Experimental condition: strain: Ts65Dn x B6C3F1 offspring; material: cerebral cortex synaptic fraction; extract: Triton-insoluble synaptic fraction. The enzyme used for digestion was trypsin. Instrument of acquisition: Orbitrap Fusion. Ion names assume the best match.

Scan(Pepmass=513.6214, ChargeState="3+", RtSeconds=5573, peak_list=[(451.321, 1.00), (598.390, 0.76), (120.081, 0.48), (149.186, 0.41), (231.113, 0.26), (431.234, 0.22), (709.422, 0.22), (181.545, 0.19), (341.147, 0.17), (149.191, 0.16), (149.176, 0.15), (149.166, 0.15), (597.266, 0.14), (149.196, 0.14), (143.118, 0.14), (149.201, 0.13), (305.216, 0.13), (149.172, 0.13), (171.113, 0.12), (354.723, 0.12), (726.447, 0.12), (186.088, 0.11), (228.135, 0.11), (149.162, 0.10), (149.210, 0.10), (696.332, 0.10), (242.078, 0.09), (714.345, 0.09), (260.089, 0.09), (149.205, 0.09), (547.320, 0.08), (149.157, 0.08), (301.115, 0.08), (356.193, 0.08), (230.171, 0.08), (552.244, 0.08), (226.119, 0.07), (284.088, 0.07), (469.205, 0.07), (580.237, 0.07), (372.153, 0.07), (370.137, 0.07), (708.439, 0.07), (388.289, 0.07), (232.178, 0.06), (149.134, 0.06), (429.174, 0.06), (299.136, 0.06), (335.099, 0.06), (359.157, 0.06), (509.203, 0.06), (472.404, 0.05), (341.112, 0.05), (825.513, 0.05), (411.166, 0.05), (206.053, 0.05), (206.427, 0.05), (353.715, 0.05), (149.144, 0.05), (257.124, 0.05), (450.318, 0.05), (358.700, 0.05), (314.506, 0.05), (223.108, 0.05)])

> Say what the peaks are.
451.321 (y1), 598.390 (y2), 726.447 (y3), 825.513 (y4), 171.113 (b2), 228.135 (b3), 356.193 (b4), 714.345 (b8), 708.439 (y3-H2O), 709.422 (y3-NH3), 597.266 (b7-H2O), 696.332 (b8-H2O), 143.118 (a2), 186.088 (int GQ), 242.078 (int DGS-H2O), 257.124 (int AGQ), 260.089 (int DGS), 301.115 (int GQD), 359.157 (int DGSV), 372.153 (int AGQD), 120.081 (immonium F), 305.216 (cleaved tag)

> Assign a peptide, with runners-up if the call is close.
VAGQDGSVVQFK[TMTpro] 0.99

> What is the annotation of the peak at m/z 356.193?
mz=356.193; ion=b4; description=the first 4 residues (VAGQ), charge 1+

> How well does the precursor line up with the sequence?
-0.1 ppm, based on a calculated m/z of 513.6214.

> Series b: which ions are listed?
b2, b3, b4 and b8.